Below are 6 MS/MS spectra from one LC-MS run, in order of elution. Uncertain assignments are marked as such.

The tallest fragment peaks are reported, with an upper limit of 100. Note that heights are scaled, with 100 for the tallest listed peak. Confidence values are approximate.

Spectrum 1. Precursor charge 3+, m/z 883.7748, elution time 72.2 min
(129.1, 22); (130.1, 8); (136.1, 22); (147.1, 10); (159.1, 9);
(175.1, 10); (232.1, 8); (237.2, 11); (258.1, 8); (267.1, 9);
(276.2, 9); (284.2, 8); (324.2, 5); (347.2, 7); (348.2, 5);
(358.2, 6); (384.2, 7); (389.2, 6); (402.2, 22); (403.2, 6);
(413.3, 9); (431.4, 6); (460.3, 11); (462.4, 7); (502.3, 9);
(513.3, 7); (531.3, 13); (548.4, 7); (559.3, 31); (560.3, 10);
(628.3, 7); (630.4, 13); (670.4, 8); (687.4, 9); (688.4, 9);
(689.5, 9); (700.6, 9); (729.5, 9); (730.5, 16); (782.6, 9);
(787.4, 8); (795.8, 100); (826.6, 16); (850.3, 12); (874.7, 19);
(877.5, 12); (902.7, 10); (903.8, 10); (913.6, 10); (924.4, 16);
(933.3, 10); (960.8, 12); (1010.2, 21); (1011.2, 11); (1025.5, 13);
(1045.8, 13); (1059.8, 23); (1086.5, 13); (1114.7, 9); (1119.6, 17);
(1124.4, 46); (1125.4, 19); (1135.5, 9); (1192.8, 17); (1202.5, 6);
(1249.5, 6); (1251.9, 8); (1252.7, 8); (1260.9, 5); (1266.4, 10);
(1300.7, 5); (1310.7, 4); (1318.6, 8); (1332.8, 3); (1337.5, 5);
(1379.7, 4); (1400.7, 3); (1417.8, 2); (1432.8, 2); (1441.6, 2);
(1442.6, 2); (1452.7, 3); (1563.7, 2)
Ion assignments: 147.1 (y1) | 276.2 (y2) | 462.4 (y3) | 559.3 (y4) | 688.4 (y5) | 787.4 (y6) | 924.4 (y7) | 1025.5 (y8) | 1252.7 (y10) | 700.6 (y11^2+) | 960.8 (y15^2+) | 1010.2 (y16^2+) | 1059.8 (y17^2+) | 1192.8 (y19^2+) | 795.8 (y19^3+) | 402.2 (b3) | 531.3 (b4) | 630.4 (b5) | 1086.5 (b9) | 1249.5 (b10) | 1045.8 (b17^2+) | 1251.9 (b20^2+) | 129.1 (y1-18) | 258.1 (y2-18) | 670.4 (y5-18) | 384.2 (b3-18) | 237.2 (a2) | 1124.4 (y9 or y18^2+) | 877.5 (prec-18^3+) | 136.1 (imm. Y) | 159.1 (imm. W) | 403.2 (b3 13C) | 560.3 (y4 13C)
Proposed peptides:
  TYHEVVDEIYFKVTHVEPWEK with an M+1 precursor (prob. 99%)
Modified residues: none; Calculated monoisotopic mass: 2647.2959 Da

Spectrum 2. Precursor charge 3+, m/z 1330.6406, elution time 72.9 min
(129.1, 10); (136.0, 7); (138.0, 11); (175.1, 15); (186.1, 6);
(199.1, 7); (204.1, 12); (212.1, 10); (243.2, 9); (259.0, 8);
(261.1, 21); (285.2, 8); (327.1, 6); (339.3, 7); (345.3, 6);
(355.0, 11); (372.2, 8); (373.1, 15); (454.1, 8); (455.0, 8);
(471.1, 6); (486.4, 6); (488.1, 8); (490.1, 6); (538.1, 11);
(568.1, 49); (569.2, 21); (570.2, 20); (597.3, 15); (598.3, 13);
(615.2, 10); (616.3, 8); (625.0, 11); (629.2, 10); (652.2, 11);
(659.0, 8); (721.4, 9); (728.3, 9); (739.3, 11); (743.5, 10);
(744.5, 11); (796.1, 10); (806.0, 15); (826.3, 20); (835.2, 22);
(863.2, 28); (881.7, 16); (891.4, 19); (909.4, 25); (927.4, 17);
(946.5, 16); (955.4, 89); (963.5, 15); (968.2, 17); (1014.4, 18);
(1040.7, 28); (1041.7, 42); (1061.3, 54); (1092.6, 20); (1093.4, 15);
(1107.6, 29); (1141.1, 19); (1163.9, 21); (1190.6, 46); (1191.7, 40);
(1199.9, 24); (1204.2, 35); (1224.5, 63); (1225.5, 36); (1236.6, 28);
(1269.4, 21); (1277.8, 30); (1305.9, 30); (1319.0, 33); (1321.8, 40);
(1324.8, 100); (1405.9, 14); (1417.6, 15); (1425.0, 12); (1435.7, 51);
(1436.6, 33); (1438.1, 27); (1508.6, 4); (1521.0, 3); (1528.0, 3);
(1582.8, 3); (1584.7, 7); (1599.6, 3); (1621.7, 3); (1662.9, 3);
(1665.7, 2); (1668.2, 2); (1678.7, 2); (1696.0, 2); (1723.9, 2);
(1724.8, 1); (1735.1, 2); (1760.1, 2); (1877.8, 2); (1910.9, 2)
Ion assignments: 175.1 (y1) | 909.4 (y9) | 1190.6 (y12) | 1321.8 (y13) | 1435.7 (y14) | 1582.8 (y15) | 1696.0 (y16) | 963.5 (y18^2+) | 1040.7 (y20^2+) | 355.0 (b6^2+) | 863.2 (b14^2+) | 955.4 (b16^2+) | 1204.2 (b21^2+) | 1277.8 (b22^2+) | 1061.3 (b28^3+) | 261.1 (y2-17) | 1417.6 (y14-18) | 1678.7 (y16-17) | 339.3 (b3-17) | 891.4 (b15^2+ or y9-18) | 136.0 (imm. Y) | 1191.7 (y12 13C) | 1436.6 (y14 13C)
Proposed peptides:
  KLNTHNRN[+0.9840]EPEYNIGQPGTEIFNMPAITGAGLMTCR with an M+1 precursor (prob. 30%)
  KLNTHNRNEPEYN[+0.9840]IGQPGTEIFNMPAITGAGLMTCR with an M+1 precursor (prob. 20%)
  KLNTHN[+0.9840]RNEPEYNIGQPGTEIFNMPAITGAGLMTCR with an M+1 precursor (prob. 20%)
  KLN[+0.9840]THNRNEPEYNIGQPGTEIFNMPAITGAGLMTCR with an M+1 precursor (prob. 15%)

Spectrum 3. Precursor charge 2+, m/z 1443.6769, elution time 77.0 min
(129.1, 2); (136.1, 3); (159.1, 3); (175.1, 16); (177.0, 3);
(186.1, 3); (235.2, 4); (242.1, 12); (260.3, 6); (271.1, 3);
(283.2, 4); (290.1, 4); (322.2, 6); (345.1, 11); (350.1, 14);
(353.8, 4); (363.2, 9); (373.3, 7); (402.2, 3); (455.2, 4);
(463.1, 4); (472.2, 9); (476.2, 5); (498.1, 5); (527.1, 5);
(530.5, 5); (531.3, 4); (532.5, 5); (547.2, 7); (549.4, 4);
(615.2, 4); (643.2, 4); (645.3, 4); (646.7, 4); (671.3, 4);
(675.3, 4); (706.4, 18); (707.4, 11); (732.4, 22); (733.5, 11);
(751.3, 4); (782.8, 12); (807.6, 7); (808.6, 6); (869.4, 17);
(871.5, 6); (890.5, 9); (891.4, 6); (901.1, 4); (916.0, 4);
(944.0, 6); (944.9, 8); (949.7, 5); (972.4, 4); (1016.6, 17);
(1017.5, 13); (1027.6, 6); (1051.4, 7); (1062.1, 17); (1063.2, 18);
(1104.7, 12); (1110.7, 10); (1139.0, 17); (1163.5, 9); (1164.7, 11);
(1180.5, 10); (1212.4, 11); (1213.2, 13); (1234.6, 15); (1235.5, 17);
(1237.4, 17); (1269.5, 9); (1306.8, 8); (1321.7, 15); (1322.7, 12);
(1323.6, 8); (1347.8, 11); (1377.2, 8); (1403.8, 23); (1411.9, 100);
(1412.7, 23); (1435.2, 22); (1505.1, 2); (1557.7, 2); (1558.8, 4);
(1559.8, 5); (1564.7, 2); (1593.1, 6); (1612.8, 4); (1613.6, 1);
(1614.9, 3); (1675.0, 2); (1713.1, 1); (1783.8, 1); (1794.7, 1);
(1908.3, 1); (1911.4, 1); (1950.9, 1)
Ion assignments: 175.1 (y1) | 363.2 (y3) | 476.2 (y4) | 547.2 (y5) | 675.3 (y6) | 732.4 (y7) | 869.4 (y8) | 1016.6 (y9) | 1163.5 (y10) | 1234.6 (y11) | 1321.7 (y12) | 1212.4 (y22^2+) | 350.1 (b2) | 463.1 (b3) | 1564.7 (b13) | 782.8 (b13^2+) | 345.1 (y3-18) | 1027.6 (y19-18^2+) | 322.2 (a2) | 136.1 (imm. Y) | 733.5 (y7 13C) | 1017.5 (y9 13C) | 1322.7 (y12 13C)
Proposed peptides:
  WYLFGM[+15.9949]GNEVDVHSAFFHGQALTSR with an M+1 precursor (prob. 95%)
Modified residues: oxidation on M6; Calculated monoisotopic mass: 2884.3391 Da

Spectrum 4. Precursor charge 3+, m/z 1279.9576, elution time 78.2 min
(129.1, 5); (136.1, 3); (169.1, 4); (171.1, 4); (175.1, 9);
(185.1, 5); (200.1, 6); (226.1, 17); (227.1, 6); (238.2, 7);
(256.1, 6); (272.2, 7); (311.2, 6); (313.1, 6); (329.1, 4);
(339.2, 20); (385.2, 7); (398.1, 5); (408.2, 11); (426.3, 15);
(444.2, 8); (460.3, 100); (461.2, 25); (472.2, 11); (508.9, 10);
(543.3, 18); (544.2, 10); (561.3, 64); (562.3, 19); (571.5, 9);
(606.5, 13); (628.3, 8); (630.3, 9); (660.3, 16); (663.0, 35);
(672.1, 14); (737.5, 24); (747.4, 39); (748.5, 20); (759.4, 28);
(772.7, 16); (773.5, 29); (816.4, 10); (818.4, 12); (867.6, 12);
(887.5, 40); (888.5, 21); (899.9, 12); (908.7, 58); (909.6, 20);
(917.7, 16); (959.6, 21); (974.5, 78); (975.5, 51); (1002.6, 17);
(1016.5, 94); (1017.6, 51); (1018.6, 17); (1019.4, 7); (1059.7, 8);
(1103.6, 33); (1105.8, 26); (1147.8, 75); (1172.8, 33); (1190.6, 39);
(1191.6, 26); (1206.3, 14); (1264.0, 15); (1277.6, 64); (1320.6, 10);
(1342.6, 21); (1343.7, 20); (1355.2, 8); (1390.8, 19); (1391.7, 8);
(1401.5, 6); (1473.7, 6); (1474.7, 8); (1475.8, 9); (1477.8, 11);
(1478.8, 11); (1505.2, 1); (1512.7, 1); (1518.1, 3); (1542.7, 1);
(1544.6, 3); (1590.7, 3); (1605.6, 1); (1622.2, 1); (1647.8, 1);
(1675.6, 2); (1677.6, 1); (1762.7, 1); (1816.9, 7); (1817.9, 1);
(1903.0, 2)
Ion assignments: 175.1 (y1) | 460.3 (y4) | 561.3 (y5) | 660.3 (y6) | 747.4 (y7) | 818.4 (y8) | 1016.5 (y10) | 508.9 (y10^2+) | 1103.6 (y11) | 1190.6 (y12) | 1277.6 (y13) | 1390.8 (y14) | 1477.8 (y15) | 1590.7 (y16) | 1903.0 (y19) | 1475.8 (y30^2+) | 272.2 (b2) | 385.2 (b3) | 472.2 (b4) | 543.3 (b5) | 630.3 (b6) | 759.4 (b7) | 816.4 (b8) | 887.5 (b9) | 974.5 (b10) | 1342.6 (b14) | 672.1 (b14^2+) | 1473.7 (b15) | 737.5 (b15^2+) | 1544.6 (b16) | 917.7 (b19^2+) | 129.1 (a1) | 908.7 (y18^2+ or b19-18^2+) | 1002.6 (y20^2+ or b21-18^2+) | 461.2 (y4 13C) | 562.3 (y5 13C) | 748.5 (y7 13C) | 888.5 (b9 13C) | 975.5 (b10 13C) | 1017.6 (y10 13C) | 1191.6 (y12 13C) | 1343.7 (b14 13C) | 1391.7 (y14 13C) | 1478.8 (y15 13C)
Proposed peptides:
  RDISASEGASPASLMAMGTTSPQLSLSSSPTASVTPSTR with an M+1 precursor (prob. 75%)
  RDISASEGASPASLMAMGTTSPQ[+0.9840]LSLSSSPTASVTPSTR (prob. 10%)

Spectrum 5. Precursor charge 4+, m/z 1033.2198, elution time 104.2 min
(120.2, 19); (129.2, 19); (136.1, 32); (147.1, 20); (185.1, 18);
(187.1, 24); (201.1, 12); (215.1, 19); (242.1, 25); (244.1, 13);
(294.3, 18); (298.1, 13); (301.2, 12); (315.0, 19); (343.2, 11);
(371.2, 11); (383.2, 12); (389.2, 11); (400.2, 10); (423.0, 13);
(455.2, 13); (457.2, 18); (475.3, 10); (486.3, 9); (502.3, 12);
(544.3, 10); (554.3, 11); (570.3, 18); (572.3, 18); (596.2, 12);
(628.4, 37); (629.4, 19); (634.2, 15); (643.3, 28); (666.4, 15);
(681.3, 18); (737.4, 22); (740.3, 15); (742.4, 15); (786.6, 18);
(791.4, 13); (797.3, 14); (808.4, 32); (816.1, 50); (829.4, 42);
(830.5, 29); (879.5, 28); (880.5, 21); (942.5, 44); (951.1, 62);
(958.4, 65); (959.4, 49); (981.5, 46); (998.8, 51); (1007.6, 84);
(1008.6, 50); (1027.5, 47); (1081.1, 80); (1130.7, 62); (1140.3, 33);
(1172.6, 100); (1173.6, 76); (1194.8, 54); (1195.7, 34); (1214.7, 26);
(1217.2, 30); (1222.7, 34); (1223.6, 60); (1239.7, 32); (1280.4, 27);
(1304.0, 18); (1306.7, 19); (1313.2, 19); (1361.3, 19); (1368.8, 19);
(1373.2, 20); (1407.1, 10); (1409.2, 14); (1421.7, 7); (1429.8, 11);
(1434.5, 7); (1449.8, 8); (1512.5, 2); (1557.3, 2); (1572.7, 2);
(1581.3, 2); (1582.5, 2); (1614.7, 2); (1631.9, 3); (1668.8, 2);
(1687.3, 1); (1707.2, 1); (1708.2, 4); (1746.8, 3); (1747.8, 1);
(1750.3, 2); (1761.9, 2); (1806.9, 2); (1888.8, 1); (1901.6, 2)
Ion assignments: 147.1 (y1) | 294.3 (y2) | 457.2 (y3) | 572.3 (y4) | 643.3 (y5) | 742.4 (y6) | 829.4 (y7) | 958.4 (y8) | 1172.6 (y10) | 1222.7 (y22^2+) | 244.1 (b2) | 301.2 (b3) | 544.3 (b5) | 681.3 (b6) | 1140.3 (b10) | 628.4 (b11^2+) | 1572.7 (b14) | 1007.6 (b18^2+) | 1194.8 (b21^2+) | 797.3 (b21^3+) | 1223.6 (b22^2+) | 816.1 (b22^3+) | 1373.2 (b25^2+) | 129.2 (y1-18) | 554.3 (y4-18) | 371.2 (b4-17) | 1214.7 (b22-18^2+) | 786.6 (y14^2+ or b14^2+) | 120.2 (imm. F) | 136.1 (imm. Y) | 959.4 (y8 13C) | 1173.6 (y10 13C)
Proposed peptides:
  DQGSRHDSEQDN[+0.9840]SDNNTIFVQGLGENVTIESVADYFK (prob. 30%)
  DQGSRHDSEQDNSDN[+0.9840]NTIFVQGLGENVTIESVADYFK (prob. 20%)
  DQGSRHDSEQDNSDNNTIFVQ[+0.9840]GLGENVTIESVADYFK (prob. 15%)
  DQGSRHDSEQDNSDNN[+0.9840]TIFVQGLGENVTIESVADYFK (prob. 15%)

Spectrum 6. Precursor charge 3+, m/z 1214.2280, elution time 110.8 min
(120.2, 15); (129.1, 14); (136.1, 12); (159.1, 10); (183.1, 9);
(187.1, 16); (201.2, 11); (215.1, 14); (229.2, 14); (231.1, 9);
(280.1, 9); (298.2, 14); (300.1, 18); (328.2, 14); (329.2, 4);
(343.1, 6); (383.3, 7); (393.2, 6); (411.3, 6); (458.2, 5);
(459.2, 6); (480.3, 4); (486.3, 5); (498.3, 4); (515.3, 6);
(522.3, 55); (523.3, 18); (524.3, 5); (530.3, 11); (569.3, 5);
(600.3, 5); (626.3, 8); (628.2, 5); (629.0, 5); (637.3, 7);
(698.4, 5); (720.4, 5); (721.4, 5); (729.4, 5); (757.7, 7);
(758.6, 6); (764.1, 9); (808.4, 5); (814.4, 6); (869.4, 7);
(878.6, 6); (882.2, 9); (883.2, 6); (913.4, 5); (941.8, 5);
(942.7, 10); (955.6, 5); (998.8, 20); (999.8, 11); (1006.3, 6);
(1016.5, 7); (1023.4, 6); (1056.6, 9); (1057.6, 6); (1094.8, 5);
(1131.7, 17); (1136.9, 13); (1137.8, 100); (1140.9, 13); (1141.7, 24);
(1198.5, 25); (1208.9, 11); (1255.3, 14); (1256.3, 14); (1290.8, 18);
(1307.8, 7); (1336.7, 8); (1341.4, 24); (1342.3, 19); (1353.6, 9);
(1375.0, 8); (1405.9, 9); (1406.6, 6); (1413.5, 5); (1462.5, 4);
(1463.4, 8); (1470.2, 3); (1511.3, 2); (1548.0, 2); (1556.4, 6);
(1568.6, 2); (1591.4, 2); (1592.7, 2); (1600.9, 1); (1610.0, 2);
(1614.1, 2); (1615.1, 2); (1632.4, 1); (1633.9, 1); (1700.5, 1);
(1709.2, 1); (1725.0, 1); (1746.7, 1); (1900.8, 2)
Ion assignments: 522.3 (y4) | 637.3 (y5) | 600.3 (y9^2+) | 629.0 (y10^2+) | 913.4 (y16^2+) | 1140.9 (y21^2+) | 1255.3 (y23^2+) | 1290.8 (y24^2+) | 1341.4 (y25^2+) | 1405.9 (y26^2+) | 231.1 (b2) | 328.2 (b3) | 459.2 (b4) | 530.3 (b5) | 300.1 (a3) | 998.8 (y18^2+ or b19-18^2+) | 136.1 (imm. Y) | 159.1 (imm. W) | 523.3 (y4 13C)
Proposed peptides:
  TEPMAWNETADLGLDIGAQGEALGYRQDDPSYR with an M+1 precursor (prob. 65%)
  TEPMAWNETADLGLDIGAQGEALGYRQ[+0.9840]DDPSYR (prob. 15%)

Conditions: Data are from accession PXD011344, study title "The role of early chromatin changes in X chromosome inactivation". Sampled organism(s): Mus musculus. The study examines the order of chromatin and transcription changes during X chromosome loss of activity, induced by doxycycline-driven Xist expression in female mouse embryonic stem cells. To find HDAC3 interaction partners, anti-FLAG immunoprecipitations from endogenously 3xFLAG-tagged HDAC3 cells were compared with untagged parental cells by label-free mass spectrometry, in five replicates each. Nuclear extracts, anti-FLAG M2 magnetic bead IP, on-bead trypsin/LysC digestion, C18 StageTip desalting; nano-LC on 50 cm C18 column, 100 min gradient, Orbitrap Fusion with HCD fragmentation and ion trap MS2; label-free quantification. Sample conditions: strain: TX1072 female embryonic stem cell line or derived clone; material: embryonic stem cell nuclear extract; extract: anti-FLAG immunoprecipitation, on-bead digest. The protease here was trypsin. Instrument = Orbitrap Fusion; fragmentation = HCD. Expect fragment mass errors of up to 0.5 m/z.